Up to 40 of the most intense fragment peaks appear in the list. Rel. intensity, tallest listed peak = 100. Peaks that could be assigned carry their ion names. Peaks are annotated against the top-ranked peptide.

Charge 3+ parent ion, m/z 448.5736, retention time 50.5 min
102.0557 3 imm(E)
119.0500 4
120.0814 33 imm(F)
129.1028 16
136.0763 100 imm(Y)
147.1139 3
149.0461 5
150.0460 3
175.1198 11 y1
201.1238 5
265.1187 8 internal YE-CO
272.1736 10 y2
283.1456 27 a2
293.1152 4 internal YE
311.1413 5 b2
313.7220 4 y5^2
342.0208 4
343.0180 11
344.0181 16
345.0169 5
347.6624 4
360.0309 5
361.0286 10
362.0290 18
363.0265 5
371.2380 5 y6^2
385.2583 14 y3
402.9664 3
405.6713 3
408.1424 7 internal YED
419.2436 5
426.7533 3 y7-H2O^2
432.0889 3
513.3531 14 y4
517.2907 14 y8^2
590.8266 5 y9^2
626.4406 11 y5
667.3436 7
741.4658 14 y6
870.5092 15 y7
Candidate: YFYEDLKLPR
Match confidence: secure
Molecular formula: C65H94N14O17
Mass error: +5.1 ppm
Bonds covered: 9 of 9
Source protein: Protein CBP3, mitochondrial (CBP3, P21560)
Measured neutral mass: 1342.699 Da

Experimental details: Sample origin: Saccharomyces cerevisiae. Sample conditions: material: mitochondria; genotype: fmp40 deletion; method: Orbitrap Exploris 480, DDA positive mode. The proteins were cleaved with trypsin. Fragmentation: HCD.